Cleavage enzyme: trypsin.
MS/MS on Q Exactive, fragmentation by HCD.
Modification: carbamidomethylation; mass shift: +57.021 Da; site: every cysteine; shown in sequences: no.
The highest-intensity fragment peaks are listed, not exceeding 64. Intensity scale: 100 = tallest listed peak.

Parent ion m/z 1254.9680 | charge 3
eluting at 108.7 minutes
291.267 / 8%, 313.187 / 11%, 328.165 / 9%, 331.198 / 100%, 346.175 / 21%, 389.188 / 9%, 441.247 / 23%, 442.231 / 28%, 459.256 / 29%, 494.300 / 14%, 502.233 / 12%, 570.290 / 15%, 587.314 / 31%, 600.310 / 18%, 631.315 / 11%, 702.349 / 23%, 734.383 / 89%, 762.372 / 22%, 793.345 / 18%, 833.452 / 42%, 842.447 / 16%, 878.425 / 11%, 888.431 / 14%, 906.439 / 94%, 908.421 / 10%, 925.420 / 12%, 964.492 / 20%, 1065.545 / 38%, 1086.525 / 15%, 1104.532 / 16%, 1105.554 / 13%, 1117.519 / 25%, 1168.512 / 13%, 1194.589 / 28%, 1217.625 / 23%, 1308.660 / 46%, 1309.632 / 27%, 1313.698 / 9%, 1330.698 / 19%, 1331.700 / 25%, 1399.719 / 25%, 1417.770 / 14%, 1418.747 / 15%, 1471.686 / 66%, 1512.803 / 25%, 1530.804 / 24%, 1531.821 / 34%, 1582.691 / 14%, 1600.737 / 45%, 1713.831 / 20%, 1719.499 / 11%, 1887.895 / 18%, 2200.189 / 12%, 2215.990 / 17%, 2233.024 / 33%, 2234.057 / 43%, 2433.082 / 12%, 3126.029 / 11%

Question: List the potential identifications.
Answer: LGAEM[Oxidation]LAGFPTLLSLPFTSSLEYNETMVFQQPSK
ID confidence: 90%

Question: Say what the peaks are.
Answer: 313.187 [y3-H2O], 328.165 [int FPT-H2O], 331.198 [y3], 346.175 [int FPT], 389.188 [int M[Oxidation]LAG], 441.247 [y4-H2O], 442.231 [y4-NH3], 459.256 [y4], 570.290 [y5-NH3], 587.314 [y5], 631.315 [b6], 702.349 [b7], 734.383 [y6], 833.452 [y7], 888.431 [b9-H2O], 906.439 [b9], 964.492 [y8], 1065.545 [y9], 1086.525 [b11-H2O], 1104.532 [b11], 1194.589 [y10], 1217.625 [b12], 1330.698 [b13], 1331.700 [b13 iso1], 1399.719 [b14-H2O], 1471.686 [y12], 1512.803 [b15-H2O], 1530.804 [b15], 1600.737 [y13], 1713.831 [y14], 1887.895 [y16], 2215.990 [y19-NH3], 2233.024 [y19]

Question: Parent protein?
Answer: 5'-3' exoribonuclease 1 (XRN1, P22147), residues 730 to 763.

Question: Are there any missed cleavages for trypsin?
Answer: No, none.

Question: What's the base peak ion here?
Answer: Ion: y3. m/z: 331.198. Corresponds to the last 3 residues (PSK), charge 1+.

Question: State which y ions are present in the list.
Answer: y3, y4, y5, y6, y7, y8, y9, y10, y12, y13, y14, y16 and y19.